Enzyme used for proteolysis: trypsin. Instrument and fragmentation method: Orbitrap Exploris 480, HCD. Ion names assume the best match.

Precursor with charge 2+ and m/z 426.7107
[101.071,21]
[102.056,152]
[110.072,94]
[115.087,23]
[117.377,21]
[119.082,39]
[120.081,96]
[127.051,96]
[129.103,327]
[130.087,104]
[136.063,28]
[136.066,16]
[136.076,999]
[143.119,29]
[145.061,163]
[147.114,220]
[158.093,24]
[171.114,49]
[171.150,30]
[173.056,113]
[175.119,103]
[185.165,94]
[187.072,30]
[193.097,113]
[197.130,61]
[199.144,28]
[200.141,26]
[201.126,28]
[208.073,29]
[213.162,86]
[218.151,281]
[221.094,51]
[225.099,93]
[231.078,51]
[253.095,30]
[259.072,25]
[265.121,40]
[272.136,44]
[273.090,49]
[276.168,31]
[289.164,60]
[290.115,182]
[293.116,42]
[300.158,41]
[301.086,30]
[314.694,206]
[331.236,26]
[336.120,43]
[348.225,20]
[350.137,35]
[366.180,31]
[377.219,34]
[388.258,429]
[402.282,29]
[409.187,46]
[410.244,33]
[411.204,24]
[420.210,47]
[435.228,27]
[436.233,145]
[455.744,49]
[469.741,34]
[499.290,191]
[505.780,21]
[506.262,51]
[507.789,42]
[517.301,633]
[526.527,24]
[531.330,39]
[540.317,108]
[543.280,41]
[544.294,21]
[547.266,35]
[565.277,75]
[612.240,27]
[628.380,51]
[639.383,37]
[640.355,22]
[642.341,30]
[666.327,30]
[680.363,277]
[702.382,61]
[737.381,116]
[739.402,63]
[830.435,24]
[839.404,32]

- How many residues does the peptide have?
  Peptide length = 8 residues.

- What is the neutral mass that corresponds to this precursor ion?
  The m/z less the proton mass (1.00728), all multiplied by 2, is 851.407 Da.

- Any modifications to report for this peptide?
  No modifications to list.

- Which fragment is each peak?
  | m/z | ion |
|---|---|
| 147.114 | y1 |
| 218.151 | y2 |
| 331.236 | y3 |
| 388.258 | y4 |
| 517.301 | y5 |
| 680.363 | y6 |
| 737.381 | y7 |
| 173.056 | b2 |
| 336.120 | b3 |
| 129.103 | y1-H2O |
| 130.087 | y1-NH3 |
| 200.141 | y2-H2O |
| 201.126 | y2-NH3 |
| 499.290 | y5-H2O |
| 145.061 | a2 |
| 143.119 | internal-GL-CO |
| 171.114 | internal-GL |
| 187.072 | internal-EG |
| 193.097 | internal-GY-CO |
| 221.094 | internal-GY |
| 265.121 | internal-YE-CO |
| 293.116 | internal-YE |
| 300.158 | internal-EGL |
| 350.137 | internal-GYE |
| 102.056 | Imm-E |
| 136.076 | Imm-Y |

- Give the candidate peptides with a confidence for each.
  DGYEGLAK
Confidence: very high

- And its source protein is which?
  Phosphate regulon transcriptional regulatory protein PhoB (C3Y92_19090, A0A4P6HSV1, Solidesulfovibrio carbinolicus), residues 35 to 42.

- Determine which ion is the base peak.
  m/z: 136.076 | Ion: Imm-Y | Description: the immonium ion of tyrosine

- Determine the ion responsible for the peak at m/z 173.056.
  It is b2 at m/z 173.056: the first 2 residues (DG), charge 1+.